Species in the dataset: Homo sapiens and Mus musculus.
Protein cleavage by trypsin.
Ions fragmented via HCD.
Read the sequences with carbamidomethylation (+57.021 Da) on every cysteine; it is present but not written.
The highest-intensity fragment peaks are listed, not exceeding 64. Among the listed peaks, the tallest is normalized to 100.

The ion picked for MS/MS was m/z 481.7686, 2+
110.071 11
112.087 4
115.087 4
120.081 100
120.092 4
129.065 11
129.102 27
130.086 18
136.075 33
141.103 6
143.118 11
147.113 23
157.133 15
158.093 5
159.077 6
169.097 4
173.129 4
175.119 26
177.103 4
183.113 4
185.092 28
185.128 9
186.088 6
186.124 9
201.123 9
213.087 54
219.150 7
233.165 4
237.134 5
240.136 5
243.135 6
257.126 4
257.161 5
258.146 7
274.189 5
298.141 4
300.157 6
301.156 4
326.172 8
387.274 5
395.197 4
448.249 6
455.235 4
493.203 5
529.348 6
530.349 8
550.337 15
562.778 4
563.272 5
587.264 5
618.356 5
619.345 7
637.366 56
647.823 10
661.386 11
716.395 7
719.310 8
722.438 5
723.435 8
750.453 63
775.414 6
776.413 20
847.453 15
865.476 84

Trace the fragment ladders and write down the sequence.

A precursor at m/z 481.7686 with charge 2+ means a neutral mass of 961.523 Da.

For the y series, read from the C-terminus and start from water plus a proton (19.018):
y1 175.119: +156.101 = R
y2 274.189: +99.070 = V
y3 387.274: +113.085 = L/I
y4 550.337: +163.063 = Y
y5 637.366: +87.029 = S
y6 750.453: +113.087 = L/I
y7 865.476: +115.023 = D
Final y -> MH+: 97.05 = P

b series, read from the N-terminus, starting from a proton (1.007):
b2 213.087: +212.080 = possibly D + P (order not shown)
b3 326.172: +113.085 = L/I

The matched peptide is PDLSYIVR, calculated mass 961.523 Da. The steps do not tell L from I, so the letters chosen there are not shown by the ladders.

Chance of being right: 99%
Labelled peaks: {"y1 +R": 175.119, "y2 +V": 274.189, "y3 +I": 387.274, "y4 +Y": 550.337, "y5 +S": 637.366, "y6 +L": 750.453, "y7 +D": 865.476, "b2 +PD": 213.087, "b3 +L": 326.172, "y1-NH3": 158.093, "y2-NH3": 257.161, "b4-H2O": 395.197, "a2": 185.092, "internal-LS-CO": 173.129, "internal-LS-H2O": 183.113, "internal-LS": 201.123, "immonium R-NH3": 112.087, "immonium Y": 136.075}